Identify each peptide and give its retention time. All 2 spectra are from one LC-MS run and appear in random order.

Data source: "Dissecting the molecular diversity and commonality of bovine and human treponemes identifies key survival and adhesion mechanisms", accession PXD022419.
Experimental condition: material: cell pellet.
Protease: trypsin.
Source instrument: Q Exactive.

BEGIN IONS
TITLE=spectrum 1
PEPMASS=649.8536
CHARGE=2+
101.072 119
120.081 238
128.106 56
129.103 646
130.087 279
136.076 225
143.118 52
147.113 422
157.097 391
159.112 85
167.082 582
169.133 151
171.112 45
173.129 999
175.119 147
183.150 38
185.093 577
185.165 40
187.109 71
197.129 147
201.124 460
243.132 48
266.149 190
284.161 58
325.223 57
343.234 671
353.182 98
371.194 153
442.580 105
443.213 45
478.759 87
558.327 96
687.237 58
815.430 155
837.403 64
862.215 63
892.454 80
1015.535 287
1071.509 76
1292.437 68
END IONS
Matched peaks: Q immonium = 101.072, y1-H2O = 129.103, y1-NH3 = 130.087, y1 = 147.113, a2 = 157.097, internal SV-CO = 159.112, b2-H2O = 167.082, internal PV-CO = 169.133, internal SL-CO = 173.129, b2 = 185.093, internal SV = 187.109, internal PV = 197.129, internal SL = 201.124, b3-H2O = 266.149, b3 = 284.161, y3-H2O = 325.223, y3 = 343.234, b4-H2O = 353.182, b4 = 371.194, y6 = 558.327, y8 = 815.430, y10 = 1015.535
Call: PSVSLEQSGAPVK, probability 99%
Eluted at 34.1 min

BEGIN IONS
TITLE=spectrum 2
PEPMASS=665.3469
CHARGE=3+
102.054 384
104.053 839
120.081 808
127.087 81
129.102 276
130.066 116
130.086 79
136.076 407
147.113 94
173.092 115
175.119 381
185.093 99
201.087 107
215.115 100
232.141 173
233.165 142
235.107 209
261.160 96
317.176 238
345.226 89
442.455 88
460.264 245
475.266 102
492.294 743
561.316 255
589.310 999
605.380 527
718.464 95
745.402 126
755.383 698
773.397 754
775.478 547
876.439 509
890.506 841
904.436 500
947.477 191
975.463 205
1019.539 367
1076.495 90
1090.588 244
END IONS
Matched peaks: E immonium = 102.054, M immonium = 104.053, F immonium = 120.081, internal AE-CO = 173.092, y1 = 175.119, internal PS = 185.093, internal AE = 201.087, y2-NH3 = 215.115, y2 = 232.141, internal IF-CO = 233.165, internal IF = 261.160, y3 = 345.226, b4 = 460.264, y4-NH3 = 475.266, y4 = 492.294, a5 = 561.316, b5 = 589.310, y5 = 605.380, y6 = 718.464, a7 = 745.402, b7-H2O = 755.383, b7 = 773.397, y7 = 775.478, a8 = 876.439, y8 = 890.506, b8 = 904.436, a9 = 947.477, b9 = 975.463, y9 = 1019.539, y10 = 1090.588
Call: RGVFEPSMAEN[Deamidated]GLIFLGR, probability 99%
Eluted at 66.8 min